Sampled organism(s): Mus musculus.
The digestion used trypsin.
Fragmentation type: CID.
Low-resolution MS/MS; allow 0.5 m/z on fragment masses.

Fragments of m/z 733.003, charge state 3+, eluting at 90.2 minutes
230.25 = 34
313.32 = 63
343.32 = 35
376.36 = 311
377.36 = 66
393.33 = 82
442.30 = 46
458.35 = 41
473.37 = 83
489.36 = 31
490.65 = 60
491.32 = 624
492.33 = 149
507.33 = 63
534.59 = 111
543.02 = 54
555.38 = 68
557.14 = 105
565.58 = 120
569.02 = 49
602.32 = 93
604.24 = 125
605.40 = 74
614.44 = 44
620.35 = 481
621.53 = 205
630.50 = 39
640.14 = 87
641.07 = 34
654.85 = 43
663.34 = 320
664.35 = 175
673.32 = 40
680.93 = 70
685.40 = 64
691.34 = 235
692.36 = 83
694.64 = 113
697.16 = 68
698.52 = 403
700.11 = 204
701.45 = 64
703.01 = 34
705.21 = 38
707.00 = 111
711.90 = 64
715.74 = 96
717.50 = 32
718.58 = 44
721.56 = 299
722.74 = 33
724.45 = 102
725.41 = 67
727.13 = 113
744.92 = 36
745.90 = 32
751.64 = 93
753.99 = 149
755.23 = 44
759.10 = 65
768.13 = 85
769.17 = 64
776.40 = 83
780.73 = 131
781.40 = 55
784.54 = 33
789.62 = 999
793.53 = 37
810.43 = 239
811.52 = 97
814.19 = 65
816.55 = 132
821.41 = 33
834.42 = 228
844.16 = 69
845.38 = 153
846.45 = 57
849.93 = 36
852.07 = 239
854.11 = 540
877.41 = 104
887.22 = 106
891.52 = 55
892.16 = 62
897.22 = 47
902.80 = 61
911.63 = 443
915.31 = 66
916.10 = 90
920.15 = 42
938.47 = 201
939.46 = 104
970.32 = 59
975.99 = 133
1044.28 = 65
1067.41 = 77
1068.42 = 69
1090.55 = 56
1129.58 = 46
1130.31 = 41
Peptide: (+229.16)-YNGVFQEC(+57.02)C(+47.98)QAEDK(+229.16) [probable]
Molecular formula: C86[13C]8H143N21[15N]2O33S2 | Explained intensity: 52% | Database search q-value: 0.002 | Protein match: Albumin (ALB, P02769) | Protein positions: 184-197 | Organism: Bos taurus | Neutral mass: 2195.987 Da | Order not shown by the fragments: G3-V4, C8-Q10
Peaks accounted for: 376.36 is y1, 491.32 is y2, 620.35 is y3, 691.34 is y4, 694.64 is y9 2+, 768.13 is y10 2+, 393.33 is b1, 507.33 is b2, 663.34 is b4, 810.43 is b5, 938.47 is b6, 534.59 is b7 2+, 753.99 is b10 2+, 789.62 is b11 2+, 854.11 is b12 2+, 911.63 is b13 2+, 473.37 is y2-H2O, 602.32 is y3-H2O, 673.32 is y4-H2O, 727.13 is precursor-H2O 3+, 377.36 is y1 M+1, 492.33 is y2 M+1, 621.53 is y3 M+1, 664.35 is b4 M+1, 692.36 is y4 M+1, 811.52 is b5 M+1, 939.46 is b6 M+1